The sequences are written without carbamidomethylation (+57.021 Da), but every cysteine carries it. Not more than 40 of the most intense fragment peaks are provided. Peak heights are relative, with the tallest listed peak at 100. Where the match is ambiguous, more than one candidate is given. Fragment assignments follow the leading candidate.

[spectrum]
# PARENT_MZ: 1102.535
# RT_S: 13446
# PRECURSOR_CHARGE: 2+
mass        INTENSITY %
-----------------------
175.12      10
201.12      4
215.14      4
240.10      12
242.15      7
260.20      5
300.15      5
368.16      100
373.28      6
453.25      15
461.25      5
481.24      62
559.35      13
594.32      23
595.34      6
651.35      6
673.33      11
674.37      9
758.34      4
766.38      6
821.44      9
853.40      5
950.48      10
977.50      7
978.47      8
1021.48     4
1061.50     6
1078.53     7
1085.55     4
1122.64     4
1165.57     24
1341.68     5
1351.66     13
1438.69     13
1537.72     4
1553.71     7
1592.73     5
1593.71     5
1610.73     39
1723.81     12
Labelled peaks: 260.20 -> y(2), 373.28 -> y(3), 559.35 -> y(5), 674.37 -> y(6), 821.44 -> y(7), 950.48 -> y(8), 1165.57 -> y(10), 1351.66 -> y(11), 1438.69 -> y(12), 1553.71 -> y(13), 1610.73 -> y(14), 1723.81 -> y(15), 240.10 -> b(2), 368.16 -> b(3), 481.24 -> b(4), 594.32 -> b(5), 651.35 -> b(6), 853.40 -> b(8), 1592.73 -> y(14)-H2O, 1593.71 -> y(14)-NH3, 1021.48 -> b(9)-H2O, 453.25 -> a(4), 242.15 -> internal-QL, 300.15 -> internal-GEL
Proposed sequence: (pyro)-QQQLLGDSWSQEFDGELIK
Certainty: 0.90
Next best: none found
Modified residues: cyclisation to pyroglutamate on the N-terminus; Chemical formula: C98H146N24O34; Share of listed intensity explained: 81%; Cleavages seen: 14 of 18; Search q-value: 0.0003; Observed mass: 2203.055 Da

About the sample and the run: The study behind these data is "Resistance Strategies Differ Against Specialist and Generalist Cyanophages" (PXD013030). The sample: organism: Synechococcus; treatment: cyanophage infection. Enzyme used for proteolysis: trypsin. Spectra from Q Exactive, fragmentation method HCD.